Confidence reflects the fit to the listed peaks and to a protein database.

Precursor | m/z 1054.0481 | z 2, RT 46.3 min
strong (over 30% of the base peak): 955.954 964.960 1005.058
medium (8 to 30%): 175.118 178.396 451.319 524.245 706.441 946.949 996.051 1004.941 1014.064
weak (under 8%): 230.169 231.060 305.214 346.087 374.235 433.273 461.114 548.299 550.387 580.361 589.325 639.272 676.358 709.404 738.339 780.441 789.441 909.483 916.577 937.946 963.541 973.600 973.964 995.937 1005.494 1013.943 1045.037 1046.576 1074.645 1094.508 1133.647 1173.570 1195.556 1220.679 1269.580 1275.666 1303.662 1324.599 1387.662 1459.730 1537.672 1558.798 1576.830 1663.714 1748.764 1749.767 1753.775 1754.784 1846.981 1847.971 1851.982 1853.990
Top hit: (+304.21)-QDQISGLS(+79.97)QSEVK(+304.21)
Confidence: more likely than not
Alternative assignments: (+304.21)-QDQISGLSQS(+79.97)EVK(+304.21) - less likely
The doubt is over which residue is modified.
Protein: Protein SCAF11 (SCAF11, Q99590); Residues: 526-538; Measured neutral mass: 2106.082 Da
Peaks accounted for (top candidate):
intact tag 305.214
b1 433.273
y1 451.319
b2 548.299
y2 550.387
b3 676.358
b4 789.441
y6-98 963.541
prec-98^2 1005.058
prec-18^2 1045.037
b7 1046.576
y8-98 1133.647
b8-18 1195.556
y9-98 1220.679
b9-17 1324.599
b11-98 1459.730
b12-98 1558.798

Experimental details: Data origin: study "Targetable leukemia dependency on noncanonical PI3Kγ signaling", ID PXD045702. Sampled organism(s): Homo sapiens. Sample details: extract: phosphopeptide enrichment (Fe-NTA). The peptides come from proteins digested with trypsin. MS/MS on Orbitrap Fusion Lumos, fragmentation by HCD.